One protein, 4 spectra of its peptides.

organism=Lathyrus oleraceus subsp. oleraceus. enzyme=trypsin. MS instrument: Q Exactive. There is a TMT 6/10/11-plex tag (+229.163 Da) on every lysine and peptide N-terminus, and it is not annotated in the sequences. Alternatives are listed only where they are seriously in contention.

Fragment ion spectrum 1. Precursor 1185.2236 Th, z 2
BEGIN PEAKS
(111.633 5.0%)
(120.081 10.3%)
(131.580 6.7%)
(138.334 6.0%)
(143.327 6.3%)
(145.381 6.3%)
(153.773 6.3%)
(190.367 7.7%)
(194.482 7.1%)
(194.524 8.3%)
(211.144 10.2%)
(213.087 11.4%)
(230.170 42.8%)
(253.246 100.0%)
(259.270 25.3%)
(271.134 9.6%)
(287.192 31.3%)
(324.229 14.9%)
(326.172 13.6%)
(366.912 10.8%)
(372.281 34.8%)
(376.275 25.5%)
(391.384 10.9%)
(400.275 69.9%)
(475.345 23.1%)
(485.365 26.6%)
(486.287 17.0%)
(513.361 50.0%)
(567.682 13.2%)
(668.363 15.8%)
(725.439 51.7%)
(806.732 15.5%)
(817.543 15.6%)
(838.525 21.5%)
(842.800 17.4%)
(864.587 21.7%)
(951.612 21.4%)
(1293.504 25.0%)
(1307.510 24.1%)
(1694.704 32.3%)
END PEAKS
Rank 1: GLLPDLLPLLYDQTIVK
Estimated probability: 0.99
Interpreted peaks: {"b2": 400.275, "b5": 725.439, "b3": 513.361, "intact tag": 230.170, "a2": 372.281, "b1": 287.192, "a3": 485.365, "y1": 376.275, "y2": 475.345, "b6": 838.525, "b7": 951.612, "y5": 817.543, "int(LLP)": 324.229, "int(LPD)": 326.172, "int(PD)": 213.087, "int(LP)": 211.144}

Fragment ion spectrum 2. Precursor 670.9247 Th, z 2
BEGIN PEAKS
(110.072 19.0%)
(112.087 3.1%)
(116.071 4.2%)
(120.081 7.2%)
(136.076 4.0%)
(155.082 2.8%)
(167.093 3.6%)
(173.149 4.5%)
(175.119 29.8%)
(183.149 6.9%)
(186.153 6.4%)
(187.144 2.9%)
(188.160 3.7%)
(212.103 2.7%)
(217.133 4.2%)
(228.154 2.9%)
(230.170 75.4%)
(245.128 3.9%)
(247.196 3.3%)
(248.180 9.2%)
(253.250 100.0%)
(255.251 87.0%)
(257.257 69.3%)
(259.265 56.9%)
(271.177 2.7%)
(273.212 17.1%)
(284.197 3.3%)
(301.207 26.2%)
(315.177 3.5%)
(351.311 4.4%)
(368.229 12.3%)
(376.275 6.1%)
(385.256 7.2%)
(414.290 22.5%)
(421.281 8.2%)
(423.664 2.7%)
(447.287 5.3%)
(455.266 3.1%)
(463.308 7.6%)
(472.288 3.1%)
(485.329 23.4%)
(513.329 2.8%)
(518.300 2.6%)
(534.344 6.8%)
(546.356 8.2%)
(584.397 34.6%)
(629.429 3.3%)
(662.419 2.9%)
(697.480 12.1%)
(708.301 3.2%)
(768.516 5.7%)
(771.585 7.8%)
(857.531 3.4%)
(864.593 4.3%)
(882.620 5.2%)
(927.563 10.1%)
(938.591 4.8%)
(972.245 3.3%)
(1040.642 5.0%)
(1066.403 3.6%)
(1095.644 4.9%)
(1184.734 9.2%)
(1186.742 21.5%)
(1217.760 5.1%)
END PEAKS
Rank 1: ALAVIATSPLR
Estimated probability: 0.99
Interpreted peaks: {"intact tag": 230.170, "b4": 584.397, "y1": 175.119, "b1": 301.207, "b3": 485.329, "b2": 414.290, "a1": 273.212, "y3-NH3": 368.229, "b5": 697.480, "y9": 927.563, "y3": 385.256, "b6": 768.516, "y10": 1040.642, "b8-H2O": 938.591, "int(LAV)": 284.197, "y4-NH3": 455.266, "imm R-NH3": 112.087, "y4": 472.288, "precursor-NH3(2+)": 662.419, "y2-NH3": 271.177}

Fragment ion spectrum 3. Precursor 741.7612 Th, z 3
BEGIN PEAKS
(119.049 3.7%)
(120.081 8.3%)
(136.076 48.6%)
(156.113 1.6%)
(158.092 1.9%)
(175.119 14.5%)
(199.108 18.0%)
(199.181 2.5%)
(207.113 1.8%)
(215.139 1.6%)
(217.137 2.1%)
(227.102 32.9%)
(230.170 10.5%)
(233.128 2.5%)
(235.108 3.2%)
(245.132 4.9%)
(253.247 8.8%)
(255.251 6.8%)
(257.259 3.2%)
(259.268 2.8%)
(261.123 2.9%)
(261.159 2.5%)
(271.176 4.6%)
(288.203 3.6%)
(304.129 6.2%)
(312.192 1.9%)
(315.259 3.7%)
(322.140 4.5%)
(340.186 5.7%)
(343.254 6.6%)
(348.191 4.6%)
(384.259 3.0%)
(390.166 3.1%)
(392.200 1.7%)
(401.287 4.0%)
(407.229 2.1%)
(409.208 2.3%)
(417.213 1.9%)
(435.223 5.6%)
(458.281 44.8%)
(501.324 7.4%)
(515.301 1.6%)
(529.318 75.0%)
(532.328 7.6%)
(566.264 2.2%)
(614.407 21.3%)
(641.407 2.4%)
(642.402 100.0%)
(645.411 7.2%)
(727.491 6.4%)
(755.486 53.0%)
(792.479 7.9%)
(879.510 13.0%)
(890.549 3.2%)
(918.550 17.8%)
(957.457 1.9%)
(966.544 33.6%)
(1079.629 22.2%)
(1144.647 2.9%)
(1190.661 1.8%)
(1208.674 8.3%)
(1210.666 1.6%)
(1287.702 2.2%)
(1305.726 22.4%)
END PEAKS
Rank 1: IDAIIYPEISSFLMLIR
Estimated probability: 0.99
Interpreted peaks: {"b4": 642.402, "b3": 529.318, "b5": 755.486, "imm Y": 136.076, "b2": 458.281, "y8": 966.544, "int(PE)": 227.102, "y11": 1305.726, "y9": 1079.629, "a4": 614.407, "int(PE-CO)": 199.108, "b6": 918.550, "y1": 175.119, "y7": 879.510, "intact tag": 230.170, "y10": 1208.674, "imm F": 120.081, "y6": 792.479, "y4": 532.328, "a3": 501.324, "y5": 645.411, "b1": 343.254, "a5": 727.491, "int(SSF-H2O)": 304.129, "int(PEI)": 340.186, "int(ISSF)": 435.223, "int(LM)": 245.132, "y2-NH3": 271.176, "int(SFL)": 348.191, "int(SSF)": 322.140, "y3": 401.287, "a1": 315.259, "y2": 288.203, "int(SF)": 235.108, "a6": 890.549, "int(YPE)": 390.166, "y3-NH3": 384.259, "b8": 1144.647, "int(YP)": 261.123, "int(FL)": 261.159, "int(YP-CO)": 233.128, "y11-H2O": 1287.702, "int(LM-CO)": 217.137, "y1-NH3": 158.092, "y10-H2O": 1190.661, "int(SF-CO)": 207.113, "int(FLM)": 392.200, "y4-NH3": 515.301}

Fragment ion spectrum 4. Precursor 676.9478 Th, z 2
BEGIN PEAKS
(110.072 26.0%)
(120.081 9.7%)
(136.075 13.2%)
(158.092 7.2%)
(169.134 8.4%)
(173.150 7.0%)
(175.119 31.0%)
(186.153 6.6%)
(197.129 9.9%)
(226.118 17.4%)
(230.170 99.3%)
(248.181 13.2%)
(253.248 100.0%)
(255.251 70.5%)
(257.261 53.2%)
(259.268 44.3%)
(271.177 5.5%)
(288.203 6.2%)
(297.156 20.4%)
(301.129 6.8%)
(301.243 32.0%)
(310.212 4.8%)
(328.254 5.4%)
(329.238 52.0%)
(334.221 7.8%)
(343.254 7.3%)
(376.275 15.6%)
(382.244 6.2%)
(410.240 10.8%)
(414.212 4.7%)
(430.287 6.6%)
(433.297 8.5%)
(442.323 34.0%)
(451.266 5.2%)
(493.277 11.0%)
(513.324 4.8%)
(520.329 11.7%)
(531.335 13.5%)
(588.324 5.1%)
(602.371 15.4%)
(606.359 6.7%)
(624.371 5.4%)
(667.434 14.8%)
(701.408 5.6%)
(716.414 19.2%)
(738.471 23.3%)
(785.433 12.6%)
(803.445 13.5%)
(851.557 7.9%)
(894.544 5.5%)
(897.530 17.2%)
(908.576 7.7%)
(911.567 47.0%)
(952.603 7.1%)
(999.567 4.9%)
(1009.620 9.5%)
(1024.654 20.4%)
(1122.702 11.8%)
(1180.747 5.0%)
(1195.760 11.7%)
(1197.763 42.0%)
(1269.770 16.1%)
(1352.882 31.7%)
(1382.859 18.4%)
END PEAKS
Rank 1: VLPQALTLIR
Estimated probability: 0.99
Interpreted peaks: {"intact tag": 230.170, "b1": 329.238, "y8": 911.567, "b2": 442.323, "a1": 301.243, "precursor": 1352.882, "y1": 175.119, "b5": 738.471, "int(PQA)": 297.156, "y9": 1024.654, "b4": 667.434, "int(LPQA)": 410.240, "b6": 851.557, "y1-NH3": 158.092, "b7": 952.603, "y2": 288.203, "y2-NH3": 271.177, "y8-NH3": 894.544, "int(PQALTL)": 624.371}

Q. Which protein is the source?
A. Cullin-associated NEDD8-dissociated protein 1 (KIW84_040019, A0A9D4X8W1, Pisum sativum).

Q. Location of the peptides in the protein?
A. ALAVIATSPLR (623-633), VLPQALTLIR (729-738), IDAIIYPEISSFLMLIR (999-1015), GLLPDLLPLLYDQTIVK (1042-1058).

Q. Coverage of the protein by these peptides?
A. The sequence coverage is 55 of 1218 residues, equal to 5%.